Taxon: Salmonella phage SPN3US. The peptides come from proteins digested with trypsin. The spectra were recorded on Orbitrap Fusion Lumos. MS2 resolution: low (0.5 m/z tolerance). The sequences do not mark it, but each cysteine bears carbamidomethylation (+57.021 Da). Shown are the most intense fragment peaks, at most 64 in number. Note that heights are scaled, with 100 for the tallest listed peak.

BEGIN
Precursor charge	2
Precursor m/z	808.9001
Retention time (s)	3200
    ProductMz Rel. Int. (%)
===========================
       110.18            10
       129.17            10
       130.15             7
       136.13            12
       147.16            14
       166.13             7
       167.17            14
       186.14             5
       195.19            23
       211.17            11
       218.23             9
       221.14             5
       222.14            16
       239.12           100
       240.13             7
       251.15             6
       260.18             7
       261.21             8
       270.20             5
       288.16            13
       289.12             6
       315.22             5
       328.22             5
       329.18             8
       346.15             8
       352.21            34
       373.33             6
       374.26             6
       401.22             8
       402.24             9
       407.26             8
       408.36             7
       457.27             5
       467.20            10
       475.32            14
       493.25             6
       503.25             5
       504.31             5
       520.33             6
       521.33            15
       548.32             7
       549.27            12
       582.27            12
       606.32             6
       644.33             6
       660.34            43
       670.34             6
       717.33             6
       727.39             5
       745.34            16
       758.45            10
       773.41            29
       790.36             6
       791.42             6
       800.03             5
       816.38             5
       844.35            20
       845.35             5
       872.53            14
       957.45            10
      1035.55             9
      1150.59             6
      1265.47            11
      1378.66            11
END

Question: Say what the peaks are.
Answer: y1 (147.16) | y2 (218.23) | y3 (346.15) | y4 (475.32) | y6 (660.34) | y7 (773.41) | y8 (872.53) | y9 (1035.55) | y10 (1150.59) | y11 (1265.47) | y12 (1378.66) | y13++ (758.45) | b2 (239.12) | b3 (352.21) | b4 (467.20) | b5 (582.27) | b6 (745.34) | b7 (844.35) | b8 (957.45) | y1-H2O (129.17) | y3-H2O (328.22) | y3-NH3 (329.18) | y4-H2O (457.27) | b2-H2O (221.14) | b2-NH3 (222.14) | b6-H2O (727.39) | a2 (211.17) | a6 (717.33) | a7 (816.38) | precursor-H2O++ (800.03) | Imm-H (110.18) | Imm-Y (136.13) | b7 isotope (845.35)

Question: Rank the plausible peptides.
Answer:
- THLDDYVIGQEQAK, 99%

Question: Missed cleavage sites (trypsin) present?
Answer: There are none.

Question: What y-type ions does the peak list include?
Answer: y1, y2, y3, y4, y6, y7, y8, y9, y10, y11, y12 and y13.